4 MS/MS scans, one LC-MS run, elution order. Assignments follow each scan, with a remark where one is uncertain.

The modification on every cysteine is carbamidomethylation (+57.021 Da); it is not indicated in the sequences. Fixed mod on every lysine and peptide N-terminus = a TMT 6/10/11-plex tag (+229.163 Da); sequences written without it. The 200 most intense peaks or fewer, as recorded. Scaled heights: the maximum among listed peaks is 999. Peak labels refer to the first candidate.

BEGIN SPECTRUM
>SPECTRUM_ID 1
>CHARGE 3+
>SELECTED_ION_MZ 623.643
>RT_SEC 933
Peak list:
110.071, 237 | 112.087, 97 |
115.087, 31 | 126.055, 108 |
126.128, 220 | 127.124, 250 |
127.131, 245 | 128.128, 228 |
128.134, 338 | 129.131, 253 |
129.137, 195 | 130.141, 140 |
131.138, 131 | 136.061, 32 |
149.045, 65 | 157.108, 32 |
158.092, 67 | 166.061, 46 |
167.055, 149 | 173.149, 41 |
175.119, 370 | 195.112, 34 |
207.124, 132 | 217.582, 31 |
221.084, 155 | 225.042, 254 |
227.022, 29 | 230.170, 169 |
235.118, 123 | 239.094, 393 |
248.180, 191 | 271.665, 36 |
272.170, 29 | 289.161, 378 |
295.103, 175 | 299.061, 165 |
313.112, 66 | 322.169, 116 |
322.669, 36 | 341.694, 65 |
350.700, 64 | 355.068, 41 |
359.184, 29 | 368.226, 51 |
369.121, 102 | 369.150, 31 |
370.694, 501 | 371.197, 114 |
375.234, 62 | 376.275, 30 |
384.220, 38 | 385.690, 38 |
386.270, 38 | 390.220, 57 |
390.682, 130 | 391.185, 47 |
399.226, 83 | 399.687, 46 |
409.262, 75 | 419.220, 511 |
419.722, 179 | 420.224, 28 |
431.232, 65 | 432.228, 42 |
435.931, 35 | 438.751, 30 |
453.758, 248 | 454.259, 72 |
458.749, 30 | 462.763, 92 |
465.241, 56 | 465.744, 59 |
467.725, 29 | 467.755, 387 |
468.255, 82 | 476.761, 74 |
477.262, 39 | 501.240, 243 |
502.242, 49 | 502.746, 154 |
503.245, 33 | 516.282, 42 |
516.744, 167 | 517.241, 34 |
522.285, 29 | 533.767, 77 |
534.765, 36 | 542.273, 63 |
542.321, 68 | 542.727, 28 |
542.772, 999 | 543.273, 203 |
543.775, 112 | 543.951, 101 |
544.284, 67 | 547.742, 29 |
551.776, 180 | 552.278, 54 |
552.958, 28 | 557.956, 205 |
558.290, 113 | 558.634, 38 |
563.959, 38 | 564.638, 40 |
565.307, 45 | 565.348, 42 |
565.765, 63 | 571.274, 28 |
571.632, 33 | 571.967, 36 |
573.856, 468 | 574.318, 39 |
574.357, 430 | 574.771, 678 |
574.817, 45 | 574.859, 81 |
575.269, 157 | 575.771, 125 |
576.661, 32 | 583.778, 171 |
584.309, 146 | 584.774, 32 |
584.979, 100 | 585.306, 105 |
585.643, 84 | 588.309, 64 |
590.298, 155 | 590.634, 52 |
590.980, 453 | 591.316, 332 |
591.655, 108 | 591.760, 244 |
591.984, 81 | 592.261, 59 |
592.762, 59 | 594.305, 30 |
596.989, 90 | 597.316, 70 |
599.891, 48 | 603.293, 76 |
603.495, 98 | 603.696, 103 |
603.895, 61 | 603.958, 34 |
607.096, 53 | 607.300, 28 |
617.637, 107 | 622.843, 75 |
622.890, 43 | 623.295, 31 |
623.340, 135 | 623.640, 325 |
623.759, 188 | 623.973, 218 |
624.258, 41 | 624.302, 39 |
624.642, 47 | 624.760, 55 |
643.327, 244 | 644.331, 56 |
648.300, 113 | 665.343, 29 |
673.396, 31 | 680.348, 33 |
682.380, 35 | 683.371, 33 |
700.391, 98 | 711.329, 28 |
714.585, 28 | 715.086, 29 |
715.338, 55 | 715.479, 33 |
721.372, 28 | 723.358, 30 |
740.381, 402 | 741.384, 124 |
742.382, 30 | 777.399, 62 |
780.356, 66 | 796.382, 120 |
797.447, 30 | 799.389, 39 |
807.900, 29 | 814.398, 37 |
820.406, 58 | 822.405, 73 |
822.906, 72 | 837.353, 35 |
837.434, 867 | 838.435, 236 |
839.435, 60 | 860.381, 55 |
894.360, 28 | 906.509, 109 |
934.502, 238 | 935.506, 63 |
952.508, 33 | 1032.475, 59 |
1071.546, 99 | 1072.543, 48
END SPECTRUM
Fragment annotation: Imm-H = 110.071, Imm-R-NH3 = 112.087, reporter = 126.128, reporter = 127.124, reporter = 127.131, reporter = 128.128, reporter = 128.134, reporter = 129.131, reporter = 129.137, reporter = 130.141, reporter = 131.138, y1-H2O = 157.108, y1-NH3 = 158.092, y1 = 175.119, intact tag = 230.170, b3-H3PO4^2+ = 271.665, y5^2+ = 322.169, y5^2+ isotope = 322.669, b5-H3PO4^2+ = 350.700, y6^2+ = 370.694, y6^2+ isotope = 371.197, b1 = 386.270, b5-H2O^2+ = 390.682, b5-H2O^2+ isotope = 391.185, b6-H3PO4^2+ = 399.226, b5^2+ = 399.687, y7^2+ = 419.220, y7^2+ isotope = 419.722, y7^2+ 2nd isotope = 420.224, b7-H3PO4^2+ = 467.755, b7-H3PO4^2+ isotope = 468.255, b8-H3PO4^2+ = 516.282, b7^2+ = 516.744, b7^2+ isotope = 517.241, b3-H3PO4 = 542.321, y10-NH3^2+ = 571.274, precursor-H3PO4^3+ = 590.980, precursor-H3PO4^3+ isotope = 591.316, precursor-H3PO4^3+ 2nd isotope = 591.655, precursor-H3PO4^3+ 3rd isotope = 591.984, precursor-H2O^3+ = 617.637, precursor^3+ = 623.640, precursor^3+ isotope = 623.973, precursor^3+ 2nd isotope = 624.302, y5 = 643.327, y5 isotope = 644.331, b5-H3PO4 = 700.391, y6-NH3 = 723.358, y6 = 740.381, y6 isotope = 741.384, y6 2nd isotope = 742.382, b5-H2O = 780.356, b6-H3PO4 = 797.447, y7-NH3 = 820.406, y7 = 837.434, y7 isotope = 838.435, y7 2nd isotope = 839.435, b7-H3PO4 = 934.502, b7-H3PO4 isotope = 935.506, b7 = 1032.475, y9 = 1071.546, y9 isotope = 1072.543
Match: RS(ph)SASPHPPPFSHR
Chance of being right: 60%
Other contenders: RSS(ph)ASPHPPPFSHR, 35%
These differ only in where the modification sits.

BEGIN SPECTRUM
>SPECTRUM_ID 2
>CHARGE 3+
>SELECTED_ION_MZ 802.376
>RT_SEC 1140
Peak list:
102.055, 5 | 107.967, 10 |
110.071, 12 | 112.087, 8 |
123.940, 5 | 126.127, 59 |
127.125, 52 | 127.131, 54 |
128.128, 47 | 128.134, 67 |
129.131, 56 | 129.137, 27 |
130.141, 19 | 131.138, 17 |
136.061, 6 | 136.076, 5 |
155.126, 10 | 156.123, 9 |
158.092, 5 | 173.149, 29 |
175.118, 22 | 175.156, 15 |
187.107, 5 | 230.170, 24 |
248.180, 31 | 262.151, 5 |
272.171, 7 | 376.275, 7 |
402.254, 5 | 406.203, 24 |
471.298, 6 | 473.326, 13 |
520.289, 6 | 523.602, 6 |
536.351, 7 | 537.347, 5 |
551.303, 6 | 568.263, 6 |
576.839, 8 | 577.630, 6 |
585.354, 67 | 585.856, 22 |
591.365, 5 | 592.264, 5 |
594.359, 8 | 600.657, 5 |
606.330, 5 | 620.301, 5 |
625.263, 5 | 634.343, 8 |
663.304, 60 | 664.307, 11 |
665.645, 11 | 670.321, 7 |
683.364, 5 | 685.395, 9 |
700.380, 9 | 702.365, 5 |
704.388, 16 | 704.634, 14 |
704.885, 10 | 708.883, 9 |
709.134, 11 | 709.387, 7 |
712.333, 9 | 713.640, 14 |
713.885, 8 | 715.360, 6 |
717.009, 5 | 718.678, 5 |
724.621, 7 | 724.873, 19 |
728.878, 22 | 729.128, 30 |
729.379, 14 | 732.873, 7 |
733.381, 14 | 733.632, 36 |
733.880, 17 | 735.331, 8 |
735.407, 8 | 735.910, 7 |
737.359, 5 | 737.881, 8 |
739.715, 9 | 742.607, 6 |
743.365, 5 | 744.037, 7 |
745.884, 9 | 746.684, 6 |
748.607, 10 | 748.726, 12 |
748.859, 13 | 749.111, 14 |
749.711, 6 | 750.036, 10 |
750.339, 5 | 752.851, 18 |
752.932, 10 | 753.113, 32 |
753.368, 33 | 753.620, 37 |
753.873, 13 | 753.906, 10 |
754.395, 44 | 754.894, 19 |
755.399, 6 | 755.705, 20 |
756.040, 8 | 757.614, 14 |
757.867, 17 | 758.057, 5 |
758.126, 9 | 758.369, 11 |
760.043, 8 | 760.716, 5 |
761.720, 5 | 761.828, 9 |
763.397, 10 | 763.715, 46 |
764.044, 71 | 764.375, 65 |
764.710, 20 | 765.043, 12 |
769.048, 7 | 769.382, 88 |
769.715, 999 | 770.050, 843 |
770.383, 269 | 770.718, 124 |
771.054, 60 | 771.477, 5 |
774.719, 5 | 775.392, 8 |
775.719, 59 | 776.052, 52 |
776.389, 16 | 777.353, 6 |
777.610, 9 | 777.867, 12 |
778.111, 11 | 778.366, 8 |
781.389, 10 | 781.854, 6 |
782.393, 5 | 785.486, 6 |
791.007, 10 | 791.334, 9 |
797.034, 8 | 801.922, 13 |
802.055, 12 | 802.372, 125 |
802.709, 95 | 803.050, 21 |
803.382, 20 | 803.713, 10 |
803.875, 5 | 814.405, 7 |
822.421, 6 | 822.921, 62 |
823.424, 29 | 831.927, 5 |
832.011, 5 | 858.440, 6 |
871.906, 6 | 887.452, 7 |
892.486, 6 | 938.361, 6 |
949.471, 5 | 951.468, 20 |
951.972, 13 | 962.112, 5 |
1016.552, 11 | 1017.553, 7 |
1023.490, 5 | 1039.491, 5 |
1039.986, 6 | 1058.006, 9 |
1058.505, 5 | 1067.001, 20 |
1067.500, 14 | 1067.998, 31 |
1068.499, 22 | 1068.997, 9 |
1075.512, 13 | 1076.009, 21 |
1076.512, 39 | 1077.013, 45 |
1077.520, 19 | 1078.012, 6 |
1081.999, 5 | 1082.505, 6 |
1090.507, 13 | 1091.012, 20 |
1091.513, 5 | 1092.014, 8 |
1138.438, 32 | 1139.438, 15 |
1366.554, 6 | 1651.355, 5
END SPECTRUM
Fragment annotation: Imm-E = 102.055, Imm-R-NH3 = 112.087, reporter = 126.127, reporter = 127.125, reporter = 127.131, reporter = 128.128, reporter = 128.134, reporter = 129.131, reporter = 129.137, reporter = 130.141, reporter = 131.138, y1-NH3 = 158.092, y1 = 175.118, intact tag = 230.170, y2 = 262.151, y4 = 406.203, b4-H3PO4^2+ = 471.298, b4^2+ = 520.289, b5^2+ = 576.839, b6-H3PO4^2+ = 585.354, b6-H3PO4^2+ isotope = 585.856, y6 = 592.264, b6^2+ = 634.343, y7 = 663.304, y7 isotope = 664.307, y16^3+ = 670.321, b8-H3PO4^2+ = 685.395, y14^2+ = 761.828, precursor-H3PO4^3+ = 769.715, precursor-H3PO4^3+ isotope = 770.050, precursor-H3PO4^3+ 2nd isotope = 770.383, precursor-H3PO4^3+ 3rd isotope = 770.718, b3-H3PO4 = 785.486, precursor^3+ = 802.372, precursor^3+ isotope = 802.709, precursor^3+ 2nd isotope = 803.050, precursor^3+ 3rd isotope = 803.382, b9^2+ = 814.405, b10-H3PO4^2+ = 822.921, b10-H3PO4^2+ isotope = 823.424, b11-H3PO4^2+ = 858.440, b10^2+ = 871.906, y9 = 938.361, b13-H3PO4^2+ = 951.468, b13-H3PO4^2+ isotope = 951.972, b15-H3PO4^2+ = 1023.490, b16-H3PO4^2+ = 1067.001, b16-H3PO4^2+ isotope = 1067.500, b16-H3PO4^2+ 2nd isotope = 1067.998, b16-H3PO4^2+ 3rd isotope = 1068.499, y11 = 1138.438, y11 isotope = 1139.438, y13 = 1366.554
Match: S(ph)KERLDAECDAGEGSSR
Chance of being right: 90%

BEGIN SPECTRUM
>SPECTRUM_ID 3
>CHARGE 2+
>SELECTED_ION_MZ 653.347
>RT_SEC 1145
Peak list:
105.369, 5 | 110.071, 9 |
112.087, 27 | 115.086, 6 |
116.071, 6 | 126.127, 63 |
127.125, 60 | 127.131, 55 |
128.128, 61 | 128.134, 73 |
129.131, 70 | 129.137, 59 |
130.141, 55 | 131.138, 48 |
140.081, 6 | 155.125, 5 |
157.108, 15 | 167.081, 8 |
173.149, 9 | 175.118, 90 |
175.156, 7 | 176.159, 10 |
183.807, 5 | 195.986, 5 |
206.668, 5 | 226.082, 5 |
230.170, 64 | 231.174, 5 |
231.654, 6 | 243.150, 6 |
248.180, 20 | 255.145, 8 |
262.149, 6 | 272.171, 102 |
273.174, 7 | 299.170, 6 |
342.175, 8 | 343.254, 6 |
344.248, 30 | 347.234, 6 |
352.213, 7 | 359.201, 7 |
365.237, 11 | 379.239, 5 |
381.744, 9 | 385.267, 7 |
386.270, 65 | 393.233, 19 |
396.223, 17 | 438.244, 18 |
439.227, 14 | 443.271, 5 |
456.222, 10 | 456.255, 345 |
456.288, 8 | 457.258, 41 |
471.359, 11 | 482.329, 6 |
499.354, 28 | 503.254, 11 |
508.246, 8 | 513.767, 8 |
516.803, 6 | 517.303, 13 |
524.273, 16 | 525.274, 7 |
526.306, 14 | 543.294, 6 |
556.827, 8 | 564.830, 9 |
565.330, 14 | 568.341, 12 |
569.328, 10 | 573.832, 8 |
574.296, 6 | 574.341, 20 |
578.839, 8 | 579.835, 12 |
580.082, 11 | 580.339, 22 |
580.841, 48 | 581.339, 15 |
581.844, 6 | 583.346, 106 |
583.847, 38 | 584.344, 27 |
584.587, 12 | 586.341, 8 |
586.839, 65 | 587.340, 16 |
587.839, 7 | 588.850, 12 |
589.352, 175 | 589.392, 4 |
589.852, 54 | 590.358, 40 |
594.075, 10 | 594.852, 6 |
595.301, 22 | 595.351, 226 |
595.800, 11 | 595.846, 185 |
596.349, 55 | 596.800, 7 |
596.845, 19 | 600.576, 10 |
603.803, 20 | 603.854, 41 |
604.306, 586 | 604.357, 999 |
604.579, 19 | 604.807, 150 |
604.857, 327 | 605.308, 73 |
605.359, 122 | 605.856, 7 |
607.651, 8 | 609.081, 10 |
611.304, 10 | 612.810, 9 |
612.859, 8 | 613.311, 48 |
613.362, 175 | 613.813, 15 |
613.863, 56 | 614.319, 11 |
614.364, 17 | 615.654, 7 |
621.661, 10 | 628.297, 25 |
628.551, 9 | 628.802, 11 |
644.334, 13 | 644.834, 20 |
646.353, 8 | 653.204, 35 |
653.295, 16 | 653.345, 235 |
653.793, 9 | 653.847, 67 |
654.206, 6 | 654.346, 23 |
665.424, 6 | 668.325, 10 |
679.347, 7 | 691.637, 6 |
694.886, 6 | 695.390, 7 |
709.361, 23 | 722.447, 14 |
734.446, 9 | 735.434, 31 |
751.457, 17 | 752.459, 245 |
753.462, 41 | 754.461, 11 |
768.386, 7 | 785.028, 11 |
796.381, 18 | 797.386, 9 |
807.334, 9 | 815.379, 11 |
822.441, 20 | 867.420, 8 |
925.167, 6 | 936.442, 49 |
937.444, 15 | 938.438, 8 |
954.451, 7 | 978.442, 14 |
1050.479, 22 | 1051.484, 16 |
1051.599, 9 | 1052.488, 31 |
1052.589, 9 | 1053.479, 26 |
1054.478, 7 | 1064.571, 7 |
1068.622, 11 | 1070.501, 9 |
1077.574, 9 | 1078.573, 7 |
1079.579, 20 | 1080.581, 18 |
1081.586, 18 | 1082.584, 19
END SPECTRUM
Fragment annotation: Imm-R-NH3 = 112.087, reporter = 126.127, reporter = 127.125, reporter = 127.131, reporter = 128.128, reporter = 128.134, reporter = 129.131, reporter = 129.137, reporter = 130.141, reporter = 131.138, y1-H2O = 157.108, y1 = 175.118, intact tag = 230.170, intact tag isotope = 231.174, y2 = 262.149, y3-NH3 = 342.175, y3 = 359.201, b1 = 386.270, y4-H2O = 438.244, y4-NH3 = 439.227, y4 = 456.255, y4 isotope = 457.258, a2 = 471.359, b2-NH3 = 482.329, b2 = 499.354, b7-H2O^2+ = 513.767, b8-H3PO4^2+ = 517.303, precursor-H3PO4^2+ = 604.357, precursor-H3PO4^2+ isotope = 604.857, precursor-H3PO4^2+ 2nd isotope = 605.359, precursor-H3PO4^2+ 3rd isotope = 605.856, precursor-H2O^2+ = 644.334, precursor-NH3^2+ = 644.834, precursor^2+ = 653.345, precursor^2+ isotope = 653.847, precursor^2+ 2nd isotope = 654.346, b4-H2O = 665.424, y7-H3PO4 = 709.361, b5-H3PO4 = 752.459, b5-H3PO4 isotope = 753.462, b5-H3PO4 2nd isotope = 754.461, y7 = 807.334, y8-H3PO4 = 822.441
Match: RIPSS(ph)PPSR
Chance of being right: 90%
Other contenders: RIPS(ph)SPPSR, 5%
These differ only in where the modification sits.

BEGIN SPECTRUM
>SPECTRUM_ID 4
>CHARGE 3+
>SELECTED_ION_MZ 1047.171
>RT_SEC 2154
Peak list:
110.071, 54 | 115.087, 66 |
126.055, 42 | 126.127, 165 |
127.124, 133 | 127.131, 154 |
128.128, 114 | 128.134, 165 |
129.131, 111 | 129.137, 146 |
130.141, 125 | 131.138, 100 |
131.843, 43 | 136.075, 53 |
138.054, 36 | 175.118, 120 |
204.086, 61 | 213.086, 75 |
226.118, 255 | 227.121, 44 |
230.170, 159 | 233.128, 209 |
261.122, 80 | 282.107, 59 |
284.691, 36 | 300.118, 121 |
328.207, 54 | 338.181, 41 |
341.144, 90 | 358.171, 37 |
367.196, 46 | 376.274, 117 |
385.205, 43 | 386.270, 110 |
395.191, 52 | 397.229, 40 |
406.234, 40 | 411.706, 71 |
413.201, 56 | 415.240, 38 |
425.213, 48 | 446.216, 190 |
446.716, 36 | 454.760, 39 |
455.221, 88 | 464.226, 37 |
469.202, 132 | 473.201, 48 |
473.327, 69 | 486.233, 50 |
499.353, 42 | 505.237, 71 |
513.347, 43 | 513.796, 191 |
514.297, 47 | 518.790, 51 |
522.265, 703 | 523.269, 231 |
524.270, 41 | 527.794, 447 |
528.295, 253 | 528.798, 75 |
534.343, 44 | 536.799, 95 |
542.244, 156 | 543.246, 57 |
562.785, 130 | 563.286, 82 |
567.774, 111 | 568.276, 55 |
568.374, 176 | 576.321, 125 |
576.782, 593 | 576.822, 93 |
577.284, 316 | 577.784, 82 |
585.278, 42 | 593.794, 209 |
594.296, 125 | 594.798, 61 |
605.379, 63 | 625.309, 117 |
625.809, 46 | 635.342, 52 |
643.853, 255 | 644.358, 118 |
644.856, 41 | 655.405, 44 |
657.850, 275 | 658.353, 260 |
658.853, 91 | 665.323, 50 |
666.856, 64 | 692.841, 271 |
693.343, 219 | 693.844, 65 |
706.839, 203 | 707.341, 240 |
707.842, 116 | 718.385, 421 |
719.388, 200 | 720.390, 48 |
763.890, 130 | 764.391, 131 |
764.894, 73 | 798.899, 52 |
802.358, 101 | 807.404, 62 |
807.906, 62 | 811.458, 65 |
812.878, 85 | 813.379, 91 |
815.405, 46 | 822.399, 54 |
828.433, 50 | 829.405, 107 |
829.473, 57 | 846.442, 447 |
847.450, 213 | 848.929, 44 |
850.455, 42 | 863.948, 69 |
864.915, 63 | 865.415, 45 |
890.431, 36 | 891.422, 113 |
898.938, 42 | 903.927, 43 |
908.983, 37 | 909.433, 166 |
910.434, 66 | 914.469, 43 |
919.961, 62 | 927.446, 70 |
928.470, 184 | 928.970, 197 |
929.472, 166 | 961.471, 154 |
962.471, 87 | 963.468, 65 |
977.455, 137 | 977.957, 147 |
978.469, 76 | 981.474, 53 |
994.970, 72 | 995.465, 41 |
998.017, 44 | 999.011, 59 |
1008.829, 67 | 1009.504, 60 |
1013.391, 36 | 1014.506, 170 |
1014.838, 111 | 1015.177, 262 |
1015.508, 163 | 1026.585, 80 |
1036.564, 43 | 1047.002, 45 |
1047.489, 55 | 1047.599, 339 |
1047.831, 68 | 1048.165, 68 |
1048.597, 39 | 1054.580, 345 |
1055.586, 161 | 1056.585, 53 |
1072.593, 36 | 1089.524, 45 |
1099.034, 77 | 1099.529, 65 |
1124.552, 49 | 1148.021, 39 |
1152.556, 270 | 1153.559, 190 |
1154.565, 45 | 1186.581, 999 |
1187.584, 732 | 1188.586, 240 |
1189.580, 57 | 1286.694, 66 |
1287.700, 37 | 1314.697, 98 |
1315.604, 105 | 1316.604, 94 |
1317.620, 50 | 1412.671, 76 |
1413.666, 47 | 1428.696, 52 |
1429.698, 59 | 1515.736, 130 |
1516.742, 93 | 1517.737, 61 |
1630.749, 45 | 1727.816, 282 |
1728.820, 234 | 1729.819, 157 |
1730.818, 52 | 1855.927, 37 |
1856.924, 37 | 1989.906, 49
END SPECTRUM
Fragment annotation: reporter = 126.127, reporter = 127.124, reporter = 127.131, reporter = 128.128, reporter = 128.134, reporter = 129.131, reporter = 129.137, reporter = 130.141, reporter = 131.138, Imm-Y = 136.075, y1 = 175.118, internal PD = 213.086, internal PQ = 226.118, internal PQ isotope = 227.121, intact tag = 230.170, internal PY-CO = 233.128, internal PY = 261.122, internal PDS-H2O = 282.107, b3-H3PO4^2+ = 284.691, internal PDS = 300.118, b4-H3PO4^2+ = 328.207, y2 = 338.181, internal PQD = 341.144, b1 = 386.270, b5-H2O^2+ = 411.706, internal PDSL = 413.201, b6-H3PO4^2+ = 415.240, y3 = 425.213, b6-H2O^2+ = 455.221, b6^2+ = 464.226, internal PQDQ = 469.202, internal PYPD = 473.201, internal PQPY = 486.233, b2 = 499.353, y4-NH3 = 505.237, y4 = 522.265, y4 isotope = 523.269, y4 2nd isotope = 524.270, b8-H3PO4^2+ = 527.794, b8-H3PO4^2+ isotope = 528.295, b8-H3PO4^2+ 2nd isotope = 528.798, internal PDSLE = 542.244, internal PDSLE isotope = 543.246, b8-H2O^2+ = 567.774, b8-H2O^2+ isotope = 568.276, b3-H3PO4 = 568.374, b9-H3PO4^2+ = 576.321, b8^2+ = 576.782, b9-H3PO4^2+ isotope = 576.822, b8^2+ isotope = 577.284, b8^2+ 2nd isotope = 577.784, y10-NH3^2+ = 585.278, y10^2+ = 593.794, y10^2+ isotope = 594.296, y10^2+ 2nd isotope = 594.798, b9^2+ = 625.309, b9^2+ isotope = 625.809, b4-H3PO4 = 655.405, b10-H3PO4^2+ = 657.850, b10-H3PO4^2+ isotope = 658.353, b10-H3PO4^2+ 2nd isotope = 658.853, internal PQDQPV = 665.323, b10^2+ = 706.839, b10^2+ isotope = 707.341, b10^2+ 2nd isotope = 707.842, y6 = 718.385, y6 isotope = 719.388, y6 2nd isotope = 720.390, b12-H3PO4^2+ = 763.890, b12-H3PO4^2+ isotope = 764.391, b12-H3PO4^2+ 2nd isotope = 764.894, b13-H3PO4^2+ = 807.404, b13-H3PO4^2+ isotope = 807.906, b12^2+ = 812.878, b12^2+ isotope = 813.379, b5-H2O = 822.399, y7-H2O = 828.433, b6-H3PO4 = 829.473, y7 = 846.442, y7 isotope = 847.450, b14-H3PO4^2+ = 863.948, b14-H2O^2+ = 903.927, b6-H2O = 909.433, b6-H2O isotope = 910.434, b6 = 927.446, b15-H3PO4^2+ = 928.470, b15-H3PO4^2+ isotope = 928.970, b15-H3PO4^2+ 2nd isotope = 929.472, y8 = 961.471, y8 isotope = 962.471, y8 2nd isotope = 963.468, b15^2+ = 977.455, b15^2+ isotope = 977.957, precursor-H3PO4^3+ = 1014.506, precursor-H3PO4^3+ isotope = 1014.838, precursor-H3PO4^3+ 2nd isotope = 1015.177, precursor-H3PO4^3+ 3rd isotope = 1015.508, b8-H3PO4 = 1054.580, b8-H3PO4 isotope = 1055.586, b8-H3PO4 2nd isotope = 1056.585, y9 = 1089.524, b8 = 1152.556, b8 isotope = 1153.559, b8 2nd isotope = 1154.565, y10 = 1186.581, y10 isotope = 1187.584, y10 2nd isotope = 1188.586, y10 3rd isotope = 1189.580, b10-H3PO4 = 1314.697, b10 = 1412.671, b10 isotope = 1413.666, y12 = 1428.696, y12 isotope = 1429.698, y13 = 1515.736, y13 isotope = 1516.742, y13 2nd isotope = 1517.737, y14 = 1630.749, y15 = 1727.816, y15 isotope = 1728.820, y15 2nd isotope = 1729.819, y15 3rd isotope = 1730.818, b15-H3PO4 = 1855.927, b15-H3PO4 isotope = 1856.924
Match: RIS(ph)SSSPQPYPDSLEPQDQPVPSYR
Chance of being right: 60%
Other contenders: RISS(ph)SSPQPYPDSLEPQDQPVPSYR, 30%
These differ only in where the modification sits.

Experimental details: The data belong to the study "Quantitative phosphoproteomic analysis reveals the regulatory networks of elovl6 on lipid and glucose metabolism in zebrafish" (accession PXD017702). The sample derives from Danio rerio. Liver lysis in 8 M urea, trypsin digestion, TMT labelling and pooling, high-pH reverse-phase fractionation into 6 fractions, IMAC phosphopeptide enrichment; nanoLC (EASY-nLC 1000) Q Exactive Plus DDA, HCD. Sample details: material: liver; extract: IMAC phosphopeptide enrichment; tmt mix: wild type and elovl6 knockout livers. Enzyme used for proteolysis: trypsin. The peptide ions were fragmented by HCD; the mass spectrometer was Q Exactive Plus.